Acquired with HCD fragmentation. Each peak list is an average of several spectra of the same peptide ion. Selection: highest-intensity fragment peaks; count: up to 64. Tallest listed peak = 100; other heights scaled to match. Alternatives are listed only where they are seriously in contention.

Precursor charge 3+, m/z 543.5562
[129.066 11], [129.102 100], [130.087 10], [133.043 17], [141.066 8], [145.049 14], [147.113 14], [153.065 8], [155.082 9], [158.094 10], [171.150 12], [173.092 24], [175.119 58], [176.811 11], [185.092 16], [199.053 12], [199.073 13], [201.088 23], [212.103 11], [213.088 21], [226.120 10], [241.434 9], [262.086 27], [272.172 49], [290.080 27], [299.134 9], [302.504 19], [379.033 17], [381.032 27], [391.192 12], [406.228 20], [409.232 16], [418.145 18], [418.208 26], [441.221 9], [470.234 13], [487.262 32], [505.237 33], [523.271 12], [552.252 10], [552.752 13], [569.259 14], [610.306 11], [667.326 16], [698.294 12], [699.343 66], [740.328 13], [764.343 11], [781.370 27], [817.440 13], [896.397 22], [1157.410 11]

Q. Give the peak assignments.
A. 175.12 y1, 272.17 y2, 409.23 y3, 523.27 y4, 610.31 y5, 667.33 y6, 781.37 y7, 391.19 y7^2, 896.40 y8, 158.09 y1-17, 764.34 y7-17, 552.25 y10-18^2, 155.08 b2-64, 418.15 internal C[Carbamidomethyl]EQ, 133.04 immonium C(cam), 552.75 y10-18^2 M+1

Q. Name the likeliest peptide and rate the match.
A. M[Oxidation]AC[Carbamidomethyl]EQPDNGSNHPR
Posterior probability: 90%
Other candidates: MAC[Carbamidomethyl]EQP[Oxidation]DNGSNHPR [5%]
The peaks do not settle the modification site.

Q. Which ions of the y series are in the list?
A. y1, y2, y3, y4, y5, y6, y7 and y8.

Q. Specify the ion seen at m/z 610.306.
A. What appears at m/z 610.306 is y5, namely the last 5 residues (SNHPR), charge 1+.